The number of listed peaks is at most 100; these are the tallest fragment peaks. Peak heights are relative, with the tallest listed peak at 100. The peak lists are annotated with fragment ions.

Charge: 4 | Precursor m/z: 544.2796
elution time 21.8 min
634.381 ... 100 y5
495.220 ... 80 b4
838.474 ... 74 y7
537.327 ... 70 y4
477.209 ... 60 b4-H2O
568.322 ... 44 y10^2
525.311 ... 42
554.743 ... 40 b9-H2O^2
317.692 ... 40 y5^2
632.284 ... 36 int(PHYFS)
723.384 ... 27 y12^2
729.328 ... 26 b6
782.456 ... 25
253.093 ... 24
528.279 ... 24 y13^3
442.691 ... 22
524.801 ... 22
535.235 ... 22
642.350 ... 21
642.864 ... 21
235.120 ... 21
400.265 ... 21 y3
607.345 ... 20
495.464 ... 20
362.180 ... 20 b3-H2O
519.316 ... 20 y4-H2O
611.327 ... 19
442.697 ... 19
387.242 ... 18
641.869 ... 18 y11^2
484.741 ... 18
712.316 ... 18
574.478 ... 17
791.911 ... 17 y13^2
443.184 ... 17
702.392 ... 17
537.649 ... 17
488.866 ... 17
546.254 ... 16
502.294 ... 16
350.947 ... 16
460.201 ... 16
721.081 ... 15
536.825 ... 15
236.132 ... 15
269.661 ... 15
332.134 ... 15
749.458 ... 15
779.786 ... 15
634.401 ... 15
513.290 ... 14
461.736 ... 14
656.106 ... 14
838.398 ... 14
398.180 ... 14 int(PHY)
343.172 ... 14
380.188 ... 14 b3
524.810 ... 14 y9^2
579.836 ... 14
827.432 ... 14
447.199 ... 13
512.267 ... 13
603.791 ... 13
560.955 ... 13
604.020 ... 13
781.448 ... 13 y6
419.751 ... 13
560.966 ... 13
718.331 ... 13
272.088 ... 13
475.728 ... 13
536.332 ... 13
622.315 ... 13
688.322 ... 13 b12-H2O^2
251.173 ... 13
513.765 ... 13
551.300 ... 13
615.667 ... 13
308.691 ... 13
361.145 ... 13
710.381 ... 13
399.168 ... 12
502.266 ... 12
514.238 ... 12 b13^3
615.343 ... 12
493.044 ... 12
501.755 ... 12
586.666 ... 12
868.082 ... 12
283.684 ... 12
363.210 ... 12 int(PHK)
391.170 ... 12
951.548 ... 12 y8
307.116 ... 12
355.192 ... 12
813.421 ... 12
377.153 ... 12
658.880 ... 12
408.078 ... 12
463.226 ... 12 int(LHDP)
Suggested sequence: ELHDPHYFSPIGFPHKRP
Confidence in the match: 99%
Elemental formula: C103H144N28O25; Theoretical neutral mass: 2173.0857 Da; Share of listed intensity explained: 42%; Bonds covered: 13 of 17; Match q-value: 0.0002; Source protein: Clusterin (Clu, Q06890); Residues: 198-215; Taxon: Mus musculus; Order not shown by the fragments: E1-H3, K16-P18

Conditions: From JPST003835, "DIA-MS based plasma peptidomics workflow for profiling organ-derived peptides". Sample organism: Mus musculus. Sample details: material: kidney; extract: endogenous peptide extract. The peptides were not produced by a protease digestion step. For these measurements the instrument was timsTOF HT.